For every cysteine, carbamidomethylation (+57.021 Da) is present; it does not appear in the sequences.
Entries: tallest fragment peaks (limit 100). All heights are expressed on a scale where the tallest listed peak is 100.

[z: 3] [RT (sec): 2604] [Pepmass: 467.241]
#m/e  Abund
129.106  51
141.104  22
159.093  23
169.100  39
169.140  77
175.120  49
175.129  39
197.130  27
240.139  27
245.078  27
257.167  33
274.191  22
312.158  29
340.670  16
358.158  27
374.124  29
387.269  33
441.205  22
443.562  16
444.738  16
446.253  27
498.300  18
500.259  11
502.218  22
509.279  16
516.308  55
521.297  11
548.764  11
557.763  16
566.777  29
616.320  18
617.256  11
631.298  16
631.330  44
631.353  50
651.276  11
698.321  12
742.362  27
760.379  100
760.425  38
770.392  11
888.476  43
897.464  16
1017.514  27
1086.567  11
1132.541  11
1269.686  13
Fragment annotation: 141.10: a2 | 169.10: b2 | 175.12: y1 | 245.08: internal-DE | 274.19: y2 | 312.16: b6-17^2 | 358.16: internal-DEL | 387.27: y3 | 443.56: y11^3 | 444.74: y7^2 | 498.30: y4-18 | 500.26: y8-18^2 | 516.31: y4 | 557.76: y9-18^2 | 566.78: y9^2 | 616.32: y10^2 | 631.33: y5 | 742.36: y6-18 | 760.38: y6 | 888.48: y7 | 1017.51: y8 | 1132.54: y9
Call: APVDEKEDELVR
Reliability: firm, 99%
Chemical formula: C59H98N16O23
Monoisotopic mass: 1398.6991 Da
Bond coverage: 11 of 11
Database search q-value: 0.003
Observed mass: 1398.701 Da
Termini: one end was not made by the enzyme

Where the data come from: Experimental condition: organism: Helicobacter pylori. The protein sample was treated with trypsin for digestion.